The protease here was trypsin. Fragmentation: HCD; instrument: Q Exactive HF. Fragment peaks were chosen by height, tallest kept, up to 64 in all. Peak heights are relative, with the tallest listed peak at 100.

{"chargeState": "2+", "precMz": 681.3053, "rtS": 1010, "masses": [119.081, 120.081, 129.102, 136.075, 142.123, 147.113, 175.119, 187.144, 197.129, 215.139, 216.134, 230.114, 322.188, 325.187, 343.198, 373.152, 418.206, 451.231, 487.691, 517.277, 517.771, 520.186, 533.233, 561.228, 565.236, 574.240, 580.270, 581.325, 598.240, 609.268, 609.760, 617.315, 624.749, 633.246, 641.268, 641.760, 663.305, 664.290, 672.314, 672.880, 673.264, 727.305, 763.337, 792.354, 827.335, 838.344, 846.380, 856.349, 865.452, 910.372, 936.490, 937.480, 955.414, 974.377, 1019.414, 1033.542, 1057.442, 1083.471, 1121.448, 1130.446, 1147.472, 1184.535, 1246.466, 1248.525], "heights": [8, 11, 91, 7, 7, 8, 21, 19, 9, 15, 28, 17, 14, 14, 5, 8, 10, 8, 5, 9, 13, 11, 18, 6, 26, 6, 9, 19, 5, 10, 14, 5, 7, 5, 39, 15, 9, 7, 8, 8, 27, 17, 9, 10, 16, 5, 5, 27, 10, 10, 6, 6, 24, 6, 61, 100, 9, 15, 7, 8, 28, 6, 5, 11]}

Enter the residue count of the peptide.
10 residues long.

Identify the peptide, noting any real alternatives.
ITQYEM[+15.9949]EEFR, very strong

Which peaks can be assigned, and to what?
ion	m/z
immonium F	120.081
immonium Y	136.075
y1	175.119
a2	187.144
b2-H2O	197.129
b2	215.139
y2	322.188
b3-H2O	325.187
b3	343.198
y3	451.231
y8-H2O^2+	565.236
y8^2+	574.240
y4	580.270
y5-CH4SO	663.305
y5	727.305
y6-CH4SO	792.354
y6-H2O	838.344
y6	856.349
y7-CH4SO	955.414
y7	1019.414
y8-CH4SO	1083.471
y8-NH3	1130.446
y8	1147.472
y9	1248.525
Likely co-fragmented peptide: QNFM[+15.9949]M[+15.9949]FDQDR/2 at m/z 682.27, with y3 418.206, y4 533.233, y6 827.335, y7 974.377